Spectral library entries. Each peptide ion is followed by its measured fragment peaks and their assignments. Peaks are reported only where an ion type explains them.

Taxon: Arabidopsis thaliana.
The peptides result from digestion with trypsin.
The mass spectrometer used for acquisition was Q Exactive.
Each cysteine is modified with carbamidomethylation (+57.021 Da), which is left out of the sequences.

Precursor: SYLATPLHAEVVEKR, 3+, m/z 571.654
- 484.271 = 60% y8²⁺
- 589.340 = 100% y10²⁺
- 639.859 = 37% y11²⁺
- 666.875 = 23% y12-NH3²⁺
- 675.387 = 58% y12²⁺
- 723.421 = 10% y13-NH3²⁺
- 731.926 = 64% y13²⁺
- 759.441 = 16% y6
- 830.467 = 58% y7
- 967.536 = 42% y8
- 1177.682 = 26% y10
Estimated probability: 99%

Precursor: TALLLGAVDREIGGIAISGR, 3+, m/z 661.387
- 399.262 = 5% b4
- 503.302 = 4% y5
- 564.831 = 10% y11²⁺
- 622.345 = 3% y12²⁺
- 671.881 = 7% y13²⁺
- 707.396 = 11% y14²⁺
- 726.904 = 2% y15-H2O²⁺
- 730.431 = 8% y8
- 735.908 = 100% y15²⁺
- 783.434 = 2% y16-H2O²⁺
- 792.445 = 87% y16²⁺
- 840.489 = 3% y17-NH3²⁺
- 843.516 = 3% y9
- 848.986 = 49% y17²⁺
- 905.532 = 25% y18²⁺
- 941.050 = 2% y19²⁺
- 972.543 = 2% y10
- 1139.642 = 4% b11
Estimated probability: 99%

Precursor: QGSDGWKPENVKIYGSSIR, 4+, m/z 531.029
- 454.918 = 21% y12³⁺
- 462.269 = 24% y4
- 519.290 = 60% y5
- 526.769 = 55% p-NH3⁴⁺
- 578.654 = 46% y15³⁺
- 616.993 = 30% y16³⁺
- 633.347 = 20% y11²⁺
- 654.825 = 9% b12-H2O²⁺
- 681.876 = 100% y12²⁺
- 745.919 = 36% y13²⁺
- 795.438 = 92% y7
- 923.534 = 41% y8
Estimated probability: 90%